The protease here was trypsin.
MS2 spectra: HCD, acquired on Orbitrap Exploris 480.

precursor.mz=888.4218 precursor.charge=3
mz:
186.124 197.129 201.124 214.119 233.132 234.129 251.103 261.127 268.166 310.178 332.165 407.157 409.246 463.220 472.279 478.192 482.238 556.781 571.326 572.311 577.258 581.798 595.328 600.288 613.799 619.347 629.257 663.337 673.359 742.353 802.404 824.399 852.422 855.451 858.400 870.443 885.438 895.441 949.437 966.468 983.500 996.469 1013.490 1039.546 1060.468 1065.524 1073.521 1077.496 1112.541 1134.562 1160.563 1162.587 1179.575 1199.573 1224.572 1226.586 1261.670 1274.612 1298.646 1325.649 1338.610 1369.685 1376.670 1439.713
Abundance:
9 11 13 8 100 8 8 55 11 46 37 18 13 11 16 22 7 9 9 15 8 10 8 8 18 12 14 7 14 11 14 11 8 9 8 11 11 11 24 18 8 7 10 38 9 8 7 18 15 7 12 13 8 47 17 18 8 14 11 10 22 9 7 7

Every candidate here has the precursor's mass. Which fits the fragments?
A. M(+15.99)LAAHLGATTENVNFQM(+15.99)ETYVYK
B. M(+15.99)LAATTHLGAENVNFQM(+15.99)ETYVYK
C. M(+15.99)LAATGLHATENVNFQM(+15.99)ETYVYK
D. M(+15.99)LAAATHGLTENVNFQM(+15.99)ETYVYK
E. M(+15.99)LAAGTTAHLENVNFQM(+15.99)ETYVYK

(B)

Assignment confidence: very strong
Ion assignments: 186.124 -> NV-CO internal, 197.129 -> b2-CH4SO+, 214.119 -> NV internal, 233.132 -> a2+, 261.127 -> b2+, 268.166 -> b3-CH4SO+, 310.178 -> y2+, 332.165 -> b3+, 409.246 -> y3+, 556.781 -> b11++, 572.311 -> y4+, 613.799 -> b12++, 663.337 -> b13++, 673.359 -> y5+, 742.353 -> b7+, 802.404 -> y6+, 855.451 -> b8+, 885.438 -> y7-CH4SO+, 949.437 -> y7+, 983.500 -> b10+, 1060.468 -> y8-NH3+, 1077.496 -> y8+, 1112.541 -> b11+, 1160.563 -> y9-CH4SO+, 1162.587 -> b12-CH4SO+, 1224.572 -> y9+, 1226.586 -> b12+, 1274.612 -> y10-CH4SO+, 1325.649 -> b13+, 1338.610 -> y10+, 1439.713 -> b14+